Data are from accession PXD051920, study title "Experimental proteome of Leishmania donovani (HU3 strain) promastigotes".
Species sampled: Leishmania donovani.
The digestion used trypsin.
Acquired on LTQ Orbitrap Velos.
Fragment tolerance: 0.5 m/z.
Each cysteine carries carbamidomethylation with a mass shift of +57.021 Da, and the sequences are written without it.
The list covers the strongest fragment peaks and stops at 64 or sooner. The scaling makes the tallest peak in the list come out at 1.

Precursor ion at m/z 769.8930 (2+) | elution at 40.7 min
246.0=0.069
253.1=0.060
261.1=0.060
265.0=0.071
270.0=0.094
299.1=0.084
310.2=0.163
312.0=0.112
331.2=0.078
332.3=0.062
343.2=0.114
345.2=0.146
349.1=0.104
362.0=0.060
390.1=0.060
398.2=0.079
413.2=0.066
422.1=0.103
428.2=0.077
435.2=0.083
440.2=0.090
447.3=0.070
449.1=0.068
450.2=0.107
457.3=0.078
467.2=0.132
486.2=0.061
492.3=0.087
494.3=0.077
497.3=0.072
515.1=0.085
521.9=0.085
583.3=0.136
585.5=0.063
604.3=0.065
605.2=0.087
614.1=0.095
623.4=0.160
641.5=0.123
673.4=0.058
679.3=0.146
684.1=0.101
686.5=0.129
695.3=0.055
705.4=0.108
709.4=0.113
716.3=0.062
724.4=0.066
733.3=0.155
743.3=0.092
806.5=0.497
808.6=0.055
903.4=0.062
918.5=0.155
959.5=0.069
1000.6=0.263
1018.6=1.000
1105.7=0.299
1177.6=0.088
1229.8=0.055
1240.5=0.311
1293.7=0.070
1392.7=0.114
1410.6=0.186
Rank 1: GTSSTSPDGKPLTYK, 99%
PTMs: none | Formula: C66H107N17O25 | Mass error: +5.9 ppm | Share of listed intensity explained: 38% | Protein: Peptidyl-prolyl cis-trans isomerase (CGC20_4165, A0A3S7X410) | Organism: Leishmania donovani
Annotation:
* 246.0 = b_3
* 310.2 = y_2
* 604.3 = y_5-NH3
* 716.3 = b_8-NH3
* 733.3 = b_8
* 806.5 = y_7
* 918.5 = b_10
* 1000.6 = y_9-H2O
* 1018.6 = y_9
* 1105.7 = y_10
* 1229.8 = b_13
* 1293.7 = y_12
* 1392.7 = b_14